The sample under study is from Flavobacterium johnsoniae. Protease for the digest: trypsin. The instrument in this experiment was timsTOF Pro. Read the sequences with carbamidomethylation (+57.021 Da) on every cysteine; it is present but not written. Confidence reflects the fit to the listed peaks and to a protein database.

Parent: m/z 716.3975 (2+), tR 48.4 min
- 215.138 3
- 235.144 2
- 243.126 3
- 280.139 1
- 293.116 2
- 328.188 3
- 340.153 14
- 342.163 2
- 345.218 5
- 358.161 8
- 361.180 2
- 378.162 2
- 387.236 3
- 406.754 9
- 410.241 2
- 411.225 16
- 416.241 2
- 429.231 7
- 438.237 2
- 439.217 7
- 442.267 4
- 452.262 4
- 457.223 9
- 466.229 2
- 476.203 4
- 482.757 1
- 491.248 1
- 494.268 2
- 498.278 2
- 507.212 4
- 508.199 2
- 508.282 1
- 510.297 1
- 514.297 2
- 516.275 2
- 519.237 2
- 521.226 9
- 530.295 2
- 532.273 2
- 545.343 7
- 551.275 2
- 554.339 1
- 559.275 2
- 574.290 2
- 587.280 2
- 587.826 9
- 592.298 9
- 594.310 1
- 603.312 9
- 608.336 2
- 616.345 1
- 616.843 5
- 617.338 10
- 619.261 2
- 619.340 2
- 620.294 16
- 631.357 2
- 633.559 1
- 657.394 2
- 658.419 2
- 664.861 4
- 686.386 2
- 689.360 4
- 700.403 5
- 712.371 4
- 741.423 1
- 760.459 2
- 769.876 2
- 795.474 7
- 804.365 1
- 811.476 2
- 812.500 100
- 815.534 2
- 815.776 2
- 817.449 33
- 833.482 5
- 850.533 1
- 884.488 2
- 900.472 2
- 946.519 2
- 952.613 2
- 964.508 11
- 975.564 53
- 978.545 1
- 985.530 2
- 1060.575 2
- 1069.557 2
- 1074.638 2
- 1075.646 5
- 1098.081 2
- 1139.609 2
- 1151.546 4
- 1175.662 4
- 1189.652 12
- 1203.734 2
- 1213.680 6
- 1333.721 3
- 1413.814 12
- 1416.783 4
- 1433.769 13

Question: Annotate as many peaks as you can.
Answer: 345.218 y3, 545.343 y5, 658.419 y6, 812.500 y8, 406.754 y8++, 975.564 y9, 1074.638 y10, 1189.652 y11, 358.161 b3, 457.223 b4, 620.294 b5, 795.474 y8-NH3, 340.153 b3-H2O, 439.217 b4-H2O, 1069.557 b10-H2O, 215.138 a2, 592.298 a5, 328.188 int. LDV, 491.248 int. LDVY

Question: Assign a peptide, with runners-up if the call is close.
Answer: ELDVYPGLSLGLR
Reliability: 0.99

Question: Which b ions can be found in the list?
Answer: b3, b4 and b5.

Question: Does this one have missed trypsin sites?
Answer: No missed cleavages.

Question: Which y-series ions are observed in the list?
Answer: y3, y5, y6, y8, y9, y10 and y11.

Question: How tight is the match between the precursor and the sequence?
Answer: Calculated m/z: 716.3957; error: +2.5 ppm.